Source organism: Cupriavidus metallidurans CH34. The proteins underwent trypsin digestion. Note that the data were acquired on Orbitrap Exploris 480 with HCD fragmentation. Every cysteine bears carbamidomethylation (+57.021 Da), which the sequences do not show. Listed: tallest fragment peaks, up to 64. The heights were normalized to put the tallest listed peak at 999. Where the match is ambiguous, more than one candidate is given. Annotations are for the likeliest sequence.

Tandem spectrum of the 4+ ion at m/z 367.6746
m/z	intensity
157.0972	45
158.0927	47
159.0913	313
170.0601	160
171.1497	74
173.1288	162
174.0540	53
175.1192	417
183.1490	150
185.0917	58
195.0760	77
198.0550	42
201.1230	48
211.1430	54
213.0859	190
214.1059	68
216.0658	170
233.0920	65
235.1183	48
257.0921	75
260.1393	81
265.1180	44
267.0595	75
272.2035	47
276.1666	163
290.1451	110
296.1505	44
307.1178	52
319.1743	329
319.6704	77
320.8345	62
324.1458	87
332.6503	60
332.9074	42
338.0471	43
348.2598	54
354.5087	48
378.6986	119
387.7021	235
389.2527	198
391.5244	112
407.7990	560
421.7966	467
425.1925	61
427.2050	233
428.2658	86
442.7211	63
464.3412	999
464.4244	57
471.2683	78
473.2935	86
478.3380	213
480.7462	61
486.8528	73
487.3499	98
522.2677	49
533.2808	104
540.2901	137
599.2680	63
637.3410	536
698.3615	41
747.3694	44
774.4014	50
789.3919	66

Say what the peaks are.
175.1192  y1
290.1451  y2
427.2050  y3
214.1059  y3^2
540.2901  y4
637.3410  y5
319.1743  y5^2
774.4014  y6
387.7021  y6^2
480.7462  y7^2
320.8345  y7^3
354.5087  y8^3
158.0927  y1-NH3
378.6986  y6-H2O^2
522.2677  y8-H2O^2
425.1925  int. TWH
159.0913  W immonium

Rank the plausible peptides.
NYETWHPLHDR, probability 99%

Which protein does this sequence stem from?
Ornithine carbamoyltransferase (argF, Q1LJA1), residues 36 to 46.

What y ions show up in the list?
y1, y2, y3, y4, y5, y6, y7 and y8.

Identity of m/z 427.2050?
The m/z 427.2050 peak is y3, meaning the last 3 residues (HDR), charge 1+.